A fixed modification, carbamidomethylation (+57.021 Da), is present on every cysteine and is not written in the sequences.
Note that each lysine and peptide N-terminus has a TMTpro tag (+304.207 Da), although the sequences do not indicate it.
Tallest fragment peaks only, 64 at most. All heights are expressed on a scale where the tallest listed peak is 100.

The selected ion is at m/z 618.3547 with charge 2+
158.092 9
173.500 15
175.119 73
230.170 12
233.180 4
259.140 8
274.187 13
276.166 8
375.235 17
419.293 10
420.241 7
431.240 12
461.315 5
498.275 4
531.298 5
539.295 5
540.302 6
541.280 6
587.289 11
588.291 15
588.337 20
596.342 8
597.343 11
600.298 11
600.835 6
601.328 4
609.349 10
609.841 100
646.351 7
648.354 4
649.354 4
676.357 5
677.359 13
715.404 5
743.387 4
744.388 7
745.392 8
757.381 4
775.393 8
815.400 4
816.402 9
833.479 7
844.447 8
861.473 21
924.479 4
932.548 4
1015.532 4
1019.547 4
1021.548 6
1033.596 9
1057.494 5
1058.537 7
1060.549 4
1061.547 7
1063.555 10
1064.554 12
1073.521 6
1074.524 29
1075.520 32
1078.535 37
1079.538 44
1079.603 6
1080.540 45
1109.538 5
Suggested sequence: REAAEVTR (95%)
Modifications: only the fixed ones; Formula: C45[13C]7H91N15[15N]2O17; Theoretical neutral mass: 1234.6954 Da; Share of listed intensity explained: 38%; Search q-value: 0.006
Peak labels:
- precursor-NH3++, 609.841
- y1, 175.119
- b5, 861.473
- y3, 375.235
- b5++, 431.240
- precursor-H2O++, 609.349
- y1-NH3, 158.092
- y2-NH3, 259.140
- y7, 775.393
- y2, 276.166
- b5-NH3, 844.447
- a5, 833.479
- y6, 646.351
- b7++, 531.298
- b4-NH3, 715.404
- b1, 461.315
- y7-H2O, 757.381

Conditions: The biological source of the sample is Rattus norvegicus. Conditions of this sample: material: whole brain. Protein digestion was performed with trypsin. MS/MS on Orbitrap Fusion, fragmentation by HCD.